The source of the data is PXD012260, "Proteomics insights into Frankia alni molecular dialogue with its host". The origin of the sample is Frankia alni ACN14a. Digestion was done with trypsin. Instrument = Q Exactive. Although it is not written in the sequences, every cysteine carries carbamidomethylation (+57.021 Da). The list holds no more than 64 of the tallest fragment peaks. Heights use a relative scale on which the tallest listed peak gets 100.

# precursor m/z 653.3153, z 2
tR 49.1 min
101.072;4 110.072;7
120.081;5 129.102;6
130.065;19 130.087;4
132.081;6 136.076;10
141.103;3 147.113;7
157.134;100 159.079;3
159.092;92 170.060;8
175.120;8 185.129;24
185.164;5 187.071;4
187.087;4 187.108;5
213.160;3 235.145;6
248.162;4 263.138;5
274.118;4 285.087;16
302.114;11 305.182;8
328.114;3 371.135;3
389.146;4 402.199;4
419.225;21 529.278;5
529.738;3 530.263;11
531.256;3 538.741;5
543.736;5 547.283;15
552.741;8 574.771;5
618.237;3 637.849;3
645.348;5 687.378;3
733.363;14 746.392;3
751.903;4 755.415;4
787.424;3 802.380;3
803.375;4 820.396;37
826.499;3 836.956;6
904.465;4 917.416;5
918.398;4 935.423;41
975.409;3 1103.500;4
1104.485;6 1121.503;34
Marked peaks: {"a2": 157.134, "immonium W": 159.092, "y8": 935.423, "y7": 820.396, "y9": 1121.503, "b2": 185.129, "y4": 419.225, "y5": 547.283, "y6": 733.363, "int WD": 302.114, "y5-17": 530.263, "y3": 305.182, "y9-17^2": 552.741, "y1": 147.113, "y1-18": 129.102, "y9-17": 1104.485, "y8-18": 917.416, "y5-18": 529.278, "y8-17": 918.398, "int WDS": 389.146, "y7-17": 803.375, "immonium Q": 101.072, "y2": 248.162, "y4-17": 402.199, "y1-17": 130.087, "y9-18": 1103.500, "int SW": 274.118, "int WDS-18": 371.135, "y7-18": 802.380}
Call: AIWDSWQNGTK
Confidence in the match: 99%
Close rivals: none found
Formula: C59H84N16O18
Cleavages seen: 9 of 10
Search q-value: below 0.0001
Protein: N5,N10-methylenetetrahydromethanopterin reductase-related protein (FRAAL4774, Q0RGH2)
Protein's organism: Frankia alni
Neutral mass: 1304.616 Da
Order not fixed by the main ion series: A1-I2